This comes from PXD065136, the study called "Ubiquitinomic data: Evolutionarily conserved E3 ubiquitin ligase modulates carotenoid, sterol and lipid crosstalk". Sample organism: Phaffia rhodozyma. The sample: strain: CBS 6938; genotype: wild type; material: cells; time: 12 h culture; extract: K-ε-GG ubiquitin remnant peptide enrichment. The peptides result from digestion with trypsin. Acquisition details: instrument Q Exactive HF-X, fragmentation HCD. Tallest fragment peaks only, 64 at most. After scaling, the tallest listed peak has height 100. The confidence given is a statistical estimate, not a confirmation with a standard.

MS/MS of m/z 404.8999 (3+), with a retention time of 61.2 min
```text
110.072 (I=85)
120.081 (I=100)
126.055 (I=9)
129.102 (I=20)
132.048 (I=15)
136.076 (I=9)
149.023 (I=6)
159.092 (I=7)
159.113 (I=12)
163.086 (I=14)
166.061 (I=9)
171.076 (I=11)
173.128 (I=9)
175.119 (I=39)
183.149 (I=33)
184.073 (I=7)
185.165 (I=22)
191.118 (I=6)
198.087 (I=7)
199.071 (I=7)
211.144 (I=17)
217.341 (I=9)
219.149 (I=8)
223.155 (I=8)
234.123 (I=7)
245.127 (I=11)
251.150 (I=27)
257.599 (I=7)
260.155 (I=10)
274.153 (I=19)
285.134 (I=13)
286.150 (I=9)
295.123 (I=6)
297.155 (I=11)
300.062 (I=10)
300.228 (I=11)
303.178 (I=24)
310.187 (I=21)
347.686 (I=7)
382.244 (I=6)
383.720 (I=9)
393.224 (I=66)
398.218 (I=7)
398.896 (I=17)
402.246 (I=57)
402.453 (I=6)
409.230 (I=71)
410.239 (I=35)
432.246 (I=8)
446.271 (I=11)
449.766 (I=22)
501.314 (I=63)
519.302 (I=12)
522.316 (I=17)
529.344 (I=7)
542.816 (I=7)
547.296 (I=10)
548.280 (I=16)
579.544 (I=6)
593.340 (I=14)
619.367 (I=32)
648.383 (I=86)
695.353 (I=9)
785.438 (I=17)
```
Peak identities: 120.081 imm. F | 648.383 y5 | 110.072 imm. H | 393.224 y6^2 | 501.314 y4 | 402.246 y3 | 175.119 y1 | 410.239 b4-H2O | 251.150 int(LH) | 303.178 y2 | 449.766 y7^2 | 274.153 b5-H2O^2 | 785.438 y6 | 398.896 prec-H2O^3 | 548.280 b5-NH3 | 285.134 int(HF) | 297.155 b3-H2O | 547.296 b5-H2O | 286.150 y2-NH3 | 695.353 b6-NH3 | 223.155 int(LH-CO) | 199.071 b2-NH3 | 198.087 b2-H2O | 542.816 y9^2 | 347.686 b6-H2O^2 | 398.218 int(LHF)
Rank 1: QSVLHFVVQR
Confidence in the match: very strong, 99%
Calculated mass: 1211.6775 Da
Precursor error: +0.3 ppm
Intensity explained: 60%
Bonds covered: 8 of 9
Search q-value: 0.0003
Organism: Phaffia rhodozyma
Residues the ladder does not order: S2-V3